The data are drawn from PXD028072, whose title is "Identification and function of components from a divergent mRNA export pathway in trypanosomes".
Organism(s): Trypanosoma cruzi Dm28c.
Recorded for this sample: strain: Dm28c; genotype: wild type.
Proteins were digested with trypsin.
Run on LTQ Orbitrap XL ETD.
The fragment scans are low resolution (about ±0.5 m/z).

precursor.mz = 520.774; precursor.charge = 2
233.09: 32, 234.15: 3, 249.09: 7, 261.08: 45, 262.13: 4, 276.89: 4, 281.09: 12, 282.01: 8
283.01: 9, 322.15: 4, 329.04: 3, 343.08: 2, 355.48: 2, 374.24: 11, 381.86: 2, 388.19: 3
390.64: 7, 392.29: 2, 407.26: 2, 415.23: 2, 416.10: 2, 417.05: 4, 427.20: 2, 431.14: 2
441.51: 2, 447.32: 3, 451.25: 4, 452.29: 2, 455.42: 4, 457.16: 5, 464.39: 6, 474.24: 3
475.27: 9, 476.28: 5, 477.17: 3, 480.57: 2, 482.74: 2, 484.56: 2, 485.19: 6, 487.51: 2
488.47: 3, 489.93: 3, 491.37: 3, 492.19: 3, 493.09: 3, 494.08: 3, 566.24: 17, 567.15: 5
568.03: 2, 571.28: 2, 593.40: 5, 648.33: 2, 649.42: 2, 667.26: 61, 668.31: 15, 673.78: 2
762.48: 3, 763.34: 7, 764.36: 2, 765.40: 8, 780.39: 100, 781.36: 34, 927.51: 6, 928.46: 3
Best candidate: IFITDEFR
Assignment confidence: 0.99
Competing matches: none close
Monoisotopic mass: 1039.5338 Da | Backbone bonds with an ion: 6 of 7 | Protein match: Lipophosphoglycan biosynthetic protein (TCDM_03038, V5BKG0) | Observed mass: 1039.533 Da
Fragment annotation:
- 780.39: y6
- 667.26: y5
- 261.08: b2
- 781.36: y6 13C
- 233.09: a2
- 566.24: y4
- 668.31: y5 13C
- 374.24: b3
- 475.27: b4
- 763.34: y6-NH3
- 390.64: y6(2+)
- 927.51: y7
- 567.15: y4 13C
- 322.15: y2
- 451.25: y3
- 928.46: y7 13C
- 447.32: a4
- 764.36: y6-NH3 13C